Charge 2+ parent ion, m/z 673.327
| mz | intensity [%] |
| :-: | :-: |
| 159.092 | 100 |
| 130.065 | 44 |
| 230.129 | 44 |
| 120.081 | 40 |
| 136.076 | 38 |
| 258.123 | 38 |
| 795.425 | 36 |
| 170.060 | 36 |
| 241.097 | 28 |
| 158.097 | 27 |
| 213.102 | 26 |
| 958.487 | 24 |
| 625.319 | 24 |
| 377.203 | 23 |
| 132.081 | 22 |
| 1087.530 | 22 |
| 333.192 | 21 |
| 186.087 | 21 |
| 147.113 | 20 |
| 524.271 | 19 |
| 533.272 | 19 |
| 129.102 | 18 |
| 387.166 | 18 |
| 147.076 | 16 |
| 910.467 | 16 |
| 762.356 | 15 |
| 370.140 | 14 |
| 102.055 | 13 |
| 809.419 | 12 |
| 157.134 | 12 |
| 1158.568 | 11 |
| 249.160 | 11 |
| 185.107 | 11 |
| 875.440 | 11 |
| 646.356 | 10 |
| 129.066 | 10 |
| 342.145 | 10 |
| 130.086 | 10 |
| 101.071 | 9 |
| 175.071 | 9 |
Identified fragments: {"y1 +K": 147.113, "y2 +W": 333.192, "y4 +AE": 533.272, "y5 +I": 646.356, "y6 +Y": 809.419, "y7 +T": 910.467, "b2 +SS": 175.071, "y1-H2O": 129.102, "y1-NH3": 130.086, "a2": 147.076, "imm. E": 102.055, "imm. F": 120.081, "imm. Y": 136.076, "imm. W": 159.092}
Proposed peptide: SSGGFTYIAEWK (98%)
Modifications: none; Calculated mass: 1344.6350 Da; Matched intensity: 38%; Bonds covered: 7 of 11; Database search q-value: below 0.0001; Protein's organism: Dicentrarchus labrax; Neutral mass: 1344.639 Da; Residues the ladder does not order: G3-F5, A9-E10
Likely interfering peptide: WAEYGLTFTEK (2+, m/z 672.83): b2 258.123, y3 377.203, b3 387.166, y4 524.271, y5 625.319, y7 795.425, y8 958.487, y9 1087.530, y10 1158.568

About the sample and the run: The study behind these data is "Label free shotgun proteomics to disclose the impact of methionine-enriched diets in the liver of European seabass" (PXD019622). The sample was sourced from Dicentrarchus labrax. Conditions of this sample: material: liver; time: 85 days of feeding. The sample was digested using trypsin. Data were collected on Q Exactive.